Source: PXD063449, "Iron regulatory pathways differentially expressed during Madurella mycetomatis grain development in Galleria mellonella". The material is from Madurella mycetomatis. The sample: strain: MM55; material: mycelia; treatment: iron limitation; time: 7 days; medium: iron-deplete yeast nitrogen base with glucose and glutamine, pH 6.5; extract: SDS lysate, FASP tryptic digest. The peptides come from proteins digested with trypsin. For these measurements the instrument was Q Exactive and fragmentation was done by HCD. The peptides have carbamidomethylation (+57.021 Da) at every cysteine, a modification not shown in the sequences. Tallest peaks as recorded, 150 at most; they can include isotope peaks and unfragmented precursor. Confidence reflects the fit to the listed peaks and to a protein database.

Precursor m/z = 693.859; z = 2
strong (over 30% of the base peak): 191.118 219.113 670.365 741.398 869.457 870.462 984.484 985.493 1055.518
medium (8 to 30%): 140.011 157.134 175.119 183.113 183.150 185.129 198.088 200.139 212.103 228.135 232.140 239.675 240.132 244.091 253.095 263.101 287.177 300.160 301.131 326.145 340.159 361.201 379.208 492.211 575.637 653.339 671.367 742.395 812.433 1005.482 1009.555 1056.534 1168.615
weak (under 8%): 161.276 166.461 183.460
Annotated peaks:
ion	m/z
y1 +R	175.119
y2 +G	232.140
y6	670.365
y7 +A	741.398
y8 +A	812.433
y9 +G	869.457
y10 +D	984.484
y11 +A	1055.518
y12 +I	1168.615
b2 +FA	219.113
y6-NH3	653.339
a2	191.118
internal-AI-CO	157.134
internal-AI	185.129
internal-NI-CO	200.139
internal-PN	212.103
internal-NI	228.135
internal-AAP	240.132
internal-ADG	244.091
internal-PNN	326.145
y6 13C	671.367
y7 13C	742.395
y9 13C	870.462
y10 13C	985.493
Candidate: FAIADGAAPNNIGR, 99%
Mods: none; Elemental formula: C60H95N19O19; Intensity explained: 75%; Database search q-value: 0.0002; Source protein: Alanine--tRNA ligase (ALA1, A0A175W3M3); Position in protein: 400-413; Organism: Madurella mycetomatis; Precursor neutral mass: 1385.703 Da; Peptide ends: one end was not made by the enzyme